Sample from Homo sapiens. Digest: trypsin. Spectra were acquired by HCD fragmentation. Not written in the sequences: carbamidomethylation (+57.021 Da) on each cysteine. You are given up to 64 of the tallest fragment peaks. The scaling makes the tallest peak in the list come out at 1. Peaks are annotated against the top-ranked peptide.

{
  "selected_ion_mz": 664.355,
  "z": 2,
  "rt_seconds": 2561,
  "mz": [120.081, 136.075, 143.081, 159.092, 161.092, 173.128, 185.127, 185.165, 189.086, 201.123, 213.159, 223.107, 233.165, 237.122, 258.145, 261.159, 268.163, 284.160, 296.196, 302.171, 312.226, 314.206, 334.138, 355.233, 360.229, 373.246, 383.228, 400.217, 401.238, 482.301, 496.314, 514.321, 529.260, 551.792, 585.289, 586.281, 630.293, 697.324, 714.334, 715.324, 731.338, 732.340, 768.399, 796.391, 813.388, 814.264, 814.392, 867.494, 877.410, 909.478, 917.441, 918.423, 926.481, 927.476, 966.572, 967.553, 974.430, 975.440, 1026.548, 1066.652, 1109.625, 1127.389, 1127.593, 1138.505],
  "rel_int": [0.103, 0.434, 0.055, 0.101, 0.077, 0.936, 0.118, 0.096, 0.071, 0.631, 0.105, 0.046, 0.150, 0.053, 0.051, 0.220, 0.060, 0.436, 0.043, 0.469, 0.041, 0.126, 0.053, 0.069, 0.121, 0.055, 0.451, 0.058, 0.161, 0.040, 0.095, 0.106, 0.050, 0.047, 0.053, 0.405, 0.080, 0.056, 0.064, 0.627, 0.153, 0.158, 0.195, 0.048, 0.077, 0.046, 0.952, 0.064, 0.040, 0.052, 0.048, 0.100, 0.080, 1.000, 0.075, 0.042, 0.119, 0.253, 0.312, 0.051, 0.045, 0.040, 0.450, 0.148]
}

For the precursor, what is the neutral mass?
In daltons, 1326.695, from (m/z − 1.00728) × 2.

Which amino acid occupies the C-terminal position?
R (arginine).

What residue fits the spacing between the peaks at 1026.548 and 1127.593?
gap=101.045; residue=threonine (T); residue mass=101.048

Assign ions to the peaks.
{"a2": 173.128, "y1": 185.127, "internal-VL-CO": 185.165, "b2": 201.123, "internal-VL": 213.159, "y2-H2O": 268.163, "b3-H2O": 284.160, "internal-ITV-H2O": 296.196, "b3": 302.171, "internal-VLV": 312.226, "internal-ITV": 314.206, "a4": 373.246, "b4-H2O": 383.228, "y3": 400.217, "b4": 401.238, "b5-H2O": 496.314, "b5": 514.321, "y4": 529.260, "y5": 586.281, "y6": 715.324, "y7": 814.392, "y8": 927.476, "y9": 1026.548, "y10": 1127.593}

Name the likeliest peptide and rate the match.
1) SITVLVEGENTR[Label:13C(6)15N(4)]	very strong